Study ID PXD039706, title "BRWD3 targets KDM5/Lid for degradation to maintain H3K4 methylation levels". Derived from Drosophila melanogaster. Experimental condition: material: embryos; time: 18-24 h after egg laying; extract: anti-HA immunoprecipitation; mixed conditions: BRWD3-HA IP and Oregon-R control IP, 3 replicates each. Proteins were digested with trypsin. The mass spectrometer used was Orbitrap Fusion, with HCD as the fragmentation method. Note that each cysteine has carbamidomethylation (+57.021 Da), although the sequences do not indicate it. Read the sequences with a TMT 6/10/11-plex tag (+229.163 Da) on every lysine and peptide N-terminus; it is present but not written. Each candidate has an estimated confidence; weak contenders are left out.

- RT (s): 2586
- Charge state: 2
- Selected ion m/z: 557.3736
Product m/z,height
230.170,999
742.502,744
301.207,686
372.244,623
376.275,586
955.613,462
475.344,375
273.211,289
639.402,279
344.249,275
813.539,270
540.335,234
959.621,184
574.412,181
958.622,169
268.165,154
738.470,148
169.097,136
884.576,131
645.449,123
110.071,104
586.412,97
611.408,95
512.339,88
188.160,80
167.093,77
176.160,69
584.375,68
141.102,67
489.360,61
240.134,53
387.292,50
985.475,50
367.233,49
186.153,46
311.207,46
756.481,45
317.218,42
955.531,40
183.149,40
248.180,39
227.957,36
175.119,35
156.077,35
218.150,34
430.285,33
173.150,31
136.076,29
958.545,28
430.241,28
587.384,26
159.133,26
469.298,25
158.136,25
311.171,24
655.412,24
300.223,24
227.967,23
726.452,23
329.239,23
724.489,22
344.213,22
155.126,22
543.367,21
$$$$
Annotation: y1 at 376.275 | y2 at 475.344 | y3 at 574.412 | y4 at 645.449 | y5 at 742.502 | y6 at 813.539 | b1 at 301.207 | b2 at 372.244 | b3 at 469.298 | b4 at 540.335 | b5 at 639.402 | b6 at 738.470 | a1 at 273.211 | a2 at 344.249 | a4 at 512.339 | a5 at 611.408 | int(AP-28) at 141.102 | int(AP) at 169.097 | int(APA) at 240.134 | int(PAV) at 268.165 | int(PAVV) at 367.233 | cleaved tag at 230.170
Matches:
- AAPAVVK 99%
Modifications: only the fixed ones; Formula: C46[13C]8H94N10[15N]2O12; Precursor error: +0.3 ppm; Explained intensity: 72%; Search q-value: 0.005